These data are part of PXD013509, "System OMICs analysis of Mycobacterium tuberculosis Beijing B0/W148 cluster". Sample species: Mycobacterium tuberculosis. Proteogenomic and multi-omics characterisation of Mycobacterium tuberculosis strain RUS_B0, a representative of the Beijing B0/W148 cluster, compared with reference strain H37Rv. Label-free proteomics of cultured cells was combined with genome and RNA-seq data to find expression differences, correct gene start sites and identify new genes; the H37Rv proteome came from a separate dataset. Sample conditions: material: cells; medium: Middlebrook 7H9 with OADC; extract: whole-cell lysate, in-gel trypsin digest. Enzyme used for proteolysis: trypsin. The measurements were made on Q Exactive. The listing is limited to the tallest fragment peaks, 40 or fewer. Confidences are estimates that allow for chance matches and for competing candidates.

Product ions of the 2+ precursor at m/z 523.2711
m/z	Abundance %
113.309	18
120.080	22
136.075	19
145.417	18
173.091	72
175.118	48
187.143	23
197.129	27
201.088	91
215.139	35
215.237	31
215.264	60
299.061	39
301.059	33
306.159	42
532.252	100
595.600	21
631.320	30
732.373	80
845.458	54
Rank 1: AELTVPEMR
Confidence: 0.99
Mods: none
Monoisotopic mass: 1044.5274 Da
Precursor mass error: +0.3 ppm
Intensity explained: 70%
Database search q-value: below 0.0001
From protein: Polyketide synthase Pks13 (pks13, I6X8D2)
Precursor neutral mass: 1044.528 Da
Order taken from the database: A1-E2, P6-E7
Interpreted peaks:
a(2) 173.091
y(1) 175.118
internal LT-CO 187.143
internal VP 197.129
b(2) 201.088
internal LT 215.139
y(2) 306.159
y(4) 532.252
y(5) 631.320
y(6) 732.373
y(7) 845.458